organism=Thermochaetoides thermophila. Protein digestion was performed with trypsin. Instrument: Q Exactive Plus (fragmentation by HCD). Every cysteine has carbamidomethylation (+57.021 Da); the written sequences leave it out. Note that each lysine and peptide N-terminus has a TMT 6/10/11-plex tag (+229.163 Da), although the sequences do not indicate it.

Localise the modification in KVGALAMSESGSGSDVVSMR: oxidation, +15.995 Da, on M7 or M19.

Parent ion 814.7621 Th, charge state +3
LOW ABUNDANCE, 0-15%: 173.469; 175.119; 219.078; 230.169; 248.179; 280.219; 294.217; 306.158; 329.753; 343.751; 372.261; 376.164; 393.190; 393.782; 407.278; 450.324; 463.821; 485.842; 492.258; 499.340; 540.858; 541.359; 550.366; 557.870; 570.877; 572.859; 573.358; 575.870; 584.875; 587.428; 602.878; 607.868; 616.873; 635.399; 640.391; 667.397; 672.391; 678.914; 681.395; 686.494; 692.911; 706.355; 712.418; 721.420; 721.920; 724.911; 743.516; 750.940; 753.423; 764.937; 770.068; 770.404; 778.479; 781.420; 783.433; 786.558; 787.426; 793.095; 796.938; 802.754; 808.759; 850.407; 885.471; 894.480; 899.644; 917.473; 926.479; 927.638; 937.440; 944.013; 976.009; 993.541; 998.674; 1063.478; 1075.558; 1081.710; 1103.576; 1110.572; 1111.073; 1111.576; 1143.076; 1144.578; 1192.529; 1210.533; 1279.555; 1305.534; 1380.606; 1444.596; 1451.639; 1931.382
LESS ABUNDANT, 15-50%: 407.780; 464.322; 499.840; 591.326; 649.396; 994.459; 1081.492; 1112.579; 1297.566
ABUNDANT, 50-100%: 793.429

The position is M7, as in KVGALAM[+15.9949]SESGSGSDVVSMR. With the modification on M7 there is a fit to y5 at 591.326, y10 at 994.459 and y11 at 1081.492; with it on M19 there is not.

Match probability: 99%
Marked peaks: 175.119 (y1); 219.078 (internal-AM[+15.9949]); 230.169 (tag ion); 294.217 (b1(2+)); 306.158 (y2); 343.751 (b2(2+)); 372.261 (b3(2+)); 376.164 (y3-NH3); 393.190 (y3); 407.780 (b4(2+)); 464.322 (b5(2+)); 492.258 (y4); 499.840 (b6(2+)); 573.358 (b7(2+)); 587.428 (b1); 591.326 (y5); 607.868 (b8-H2O(2+)); 616.873 (b8(2+)); 672.391 (b9-H2O(2+)); 681.395 (b9(2+)); 686.494 (b2); 706.355 (y6); 724.911 (b10(2+)); 743.516 (b3); 753.423 (b11(2+)); 793.429 (precursor-CH4SO(3+)); 796.938 (b12(2+)); 808.759 (precursor-H2O(3+)); 850.407 (y8); 899.644 (a5); 917.473 (b15-H2O(2+)); 926.479 (b15(2+)); 927.638 (b5); 937.440 (y9); 976.009 (b16(2+)); 994.459 (y10); 998.674 (b6); 1063.478 (y11-H2O); 1081.492 (y11); 1081.710 (b7-CH4SO); 1192.529 (y12-H2O); 1210.533 (y12); 1279.555 (y13-H2O); 1297.566 (y13); 1380.606 (y14-CH4SO); 1444.596 (y14); 1451.639 (y15-CH4SO)